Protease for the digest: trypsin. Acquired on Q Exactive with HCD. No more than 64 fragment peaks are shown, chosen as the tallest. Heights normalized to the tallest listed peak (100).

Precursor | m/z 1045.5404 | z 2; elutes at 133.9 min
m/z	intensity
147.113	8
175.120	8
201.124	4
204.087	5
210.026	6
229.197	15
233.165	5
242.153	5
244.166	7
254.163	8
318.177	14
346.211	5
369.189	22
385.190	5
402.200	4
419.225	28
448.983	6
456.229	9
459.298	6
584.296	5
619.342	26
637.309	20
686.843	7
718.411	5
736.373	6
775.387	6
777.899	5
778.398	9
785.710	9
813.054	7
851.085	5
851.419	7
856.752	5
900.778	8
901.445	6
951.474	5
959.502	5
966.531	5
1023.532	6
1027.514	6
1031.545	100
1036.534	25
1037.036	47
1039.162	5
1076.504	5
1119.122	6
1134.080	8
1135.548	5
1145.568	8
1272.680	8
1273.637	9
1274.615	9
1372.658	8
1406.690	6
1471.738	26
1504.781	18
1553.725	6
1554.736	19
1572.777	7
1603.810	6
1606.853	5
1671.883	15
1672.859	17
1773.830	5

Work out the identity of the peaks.
147.11: y1; 318.18: y3; 419.23: y4; 619.34: y6; 718.41: y7; 254.16: b2; 369.19: b3; 637.31: b11++; 1372.66: b12; 686.84: b12++; 1471.74: b13; 736.37: b13++; 1572.78: b14; 402.20: y4-NH3; 777.90: b14-H2O++; 1036.53: precursor-H2O++; 1037.04: precursor-NH3++; 778.40: b14-H2O++ iso1

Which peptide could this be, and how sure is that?
- RPDFAVSGQWEVVTVTNGK [secure]

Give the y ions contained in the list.
y1, y3, y4, y6 and y7.

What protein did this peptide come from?
Flavin-containing monooxygenase 1 (Fmo1, P50285), residues 116 to 134.

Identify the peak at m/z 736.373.
At m/z 736.373 the ion is b13++, which denotes the first 13 residues (RPDFAVSGQWEVV), charge 2+.

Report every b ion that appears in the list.
b2, b3, b11, b12, b13 and b14.